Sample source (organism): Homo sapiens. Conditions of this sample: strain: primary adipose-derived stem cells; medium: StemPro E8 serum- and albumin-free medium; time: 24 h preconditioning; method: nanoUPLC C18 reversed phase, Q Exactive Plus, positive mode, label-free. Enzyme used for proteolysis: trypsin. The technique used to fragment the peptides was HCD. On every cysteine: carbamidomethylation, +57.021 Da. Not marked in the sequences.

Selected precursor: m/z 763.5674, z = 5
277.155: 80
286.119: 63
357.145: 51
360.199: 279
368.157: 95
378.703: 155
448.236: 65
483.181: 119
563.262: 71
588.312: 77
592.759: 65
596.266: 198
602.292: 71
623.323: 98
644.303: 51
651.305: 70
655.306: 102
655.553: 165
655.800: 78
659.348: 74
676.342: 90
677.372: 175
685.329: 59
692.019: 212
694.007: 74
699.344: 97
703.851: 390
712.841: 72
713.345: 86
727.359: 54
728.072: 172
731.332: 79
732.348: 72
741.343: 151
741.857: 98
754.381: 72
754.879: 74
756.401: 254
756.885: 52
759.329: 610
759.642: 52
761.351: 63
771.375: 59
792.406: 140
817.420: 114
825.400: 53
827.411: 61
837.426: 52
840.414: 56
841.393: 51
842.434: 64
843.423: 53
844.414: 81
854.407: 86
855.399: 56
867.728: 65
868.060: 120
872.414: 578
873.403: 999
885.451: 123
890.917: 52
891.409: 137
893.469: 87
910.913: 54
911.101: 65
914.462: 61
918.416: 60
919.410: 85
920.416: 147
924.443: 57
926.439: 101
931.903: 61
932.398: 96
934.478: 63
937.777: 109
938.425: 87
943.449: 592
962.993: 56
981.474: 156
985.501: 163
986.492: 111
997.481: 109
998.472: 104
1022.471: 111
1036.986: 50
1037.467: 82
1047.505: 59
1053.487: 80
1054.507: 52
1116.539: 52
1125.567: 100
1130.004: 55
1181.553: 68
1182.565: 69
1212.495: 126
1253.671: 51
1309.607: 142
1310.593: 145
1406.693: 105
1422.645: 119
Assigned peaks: 360.199: y3, 588.312: y5, 659.348: y6, 756.401: y7, 378.703: y7^2, 893.469: y8, 1053.487: y9, 1181.553: y10, 1406.693: y12, 703.851: y12^2, 602.292: y15^3, 1309.607: y22^2, 873.403: y22^3, 911.101: y23^3, 943.449: y24^3, 368.157: b3, 483.181: b4, 596.266: b5, 759.329: b6, 872.414: b7, 985.501: b8, 841.393: b14^2, 854.407: b7-18, 731.332: a6, 844.414: a7, 277.155: internal LY, 651.305: internal PKQCH, 1182.565: y10+i
Top candidate: THEDLYIIPIPNCDRNGNFHPKQCHPALDGQR at M+1 - 0.70; THEDLYIIPIPNCDRN(deam)GNFHPKQCHPALDGQR - 0.10
From protein: Insulin-like growth factor-binding protein 4 (IGFBP4, P22692); Location: 192-223; Precursor neutral mass: 3812.801 Da (M+1 peak)